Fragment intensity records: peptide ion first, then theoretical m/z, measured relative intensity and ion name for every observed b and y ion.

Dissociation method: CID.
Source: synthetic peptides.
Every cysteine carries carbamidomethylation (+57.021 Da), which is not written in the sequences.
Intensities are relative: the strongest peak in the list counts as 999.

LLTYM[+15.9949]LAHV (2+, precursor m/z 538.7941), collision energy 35
227.175 (256) = b2, 255.145 (116) = y2, 326.182 (70) = y3, 328.223 (93) = b3, 425.710 (302) = y7(2+), 439.266 (93) = y4
480.255 (279) = b8(2+), 482.252 (46) = y8(2+), 586.302 (139) = y5, 638.322 (46) = b5, 749.365 (209) = y6, 751.406 (23) = b6
822.443 (93) = b7, 850.413 (999) = y7, 963.497 (23) = y8

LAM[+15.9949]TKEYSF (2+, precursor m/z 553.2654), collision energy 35
166.086 (172) = y1, 185.128 (138) = b2, 253.118 (379) = y2, 332.164 (172) = b3, 416.182 (103) = y3, 427.210 (34) = b7(2+)
433.212 (172) = b4, 461.205 (999) = y7(2+), 470.726 (241) = b8(2+), 496.723 (482) = y8(2+), 545.224 (999) = y4, 673.319 (241) = y5
690.349 (172) = b6, 774.367 (655) = y6, 853.412 (517) = b7, 921.402 (620) = y7, 940.444 (620) = b8, 992.439 (103) = y8

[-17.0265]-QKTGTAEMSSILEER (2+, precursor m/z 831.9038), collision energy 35
240.134 (40) = b2, 304.162 (270) = y2, 341.182 (70) = b3, 398.203 (80) = b4, 415.689 (60) = b8(2+), 417.222 (10) = y7(2+)
433.204 (160) = y3, 459.205 (90) = b9(2+), 499.251 (60) = b5, 502.721 (60) = b10(2+), 546.288 (390) = y4, 547.263 (110) = y9(2+)
559.263 (40) = b11(2+), 570.288 (130) = b6, 582.782 (40) = y10(2+), 615.805 (60) = b12(2+), 633.306 (30) = y11(2+), 659.372 (250) = y5
661.816 (60) = y12(2+), 680.327 (50) = b13(2+), 699.331 (180) = b7, 712.340 (80) = y13(2+), 744.848 (80) = b14(2+), 746.404 (440) = y6
776.388 (100) = y14(2+), 833.436 (20) = y7, 917.403 (40) = b9, 964.477 (999) = y8, 1004.435 (50) = b10, 1093.519 (729) = y9
1117.519 (80) = b11, 1164.557 (629) = y10, 1230.604 (40) = b12, 1265.604 (100) = y11, 1322.626 (210) = y12, 1359.646 (100) = b13
1423.673 (130) = y13, 1488.689 (70) = b14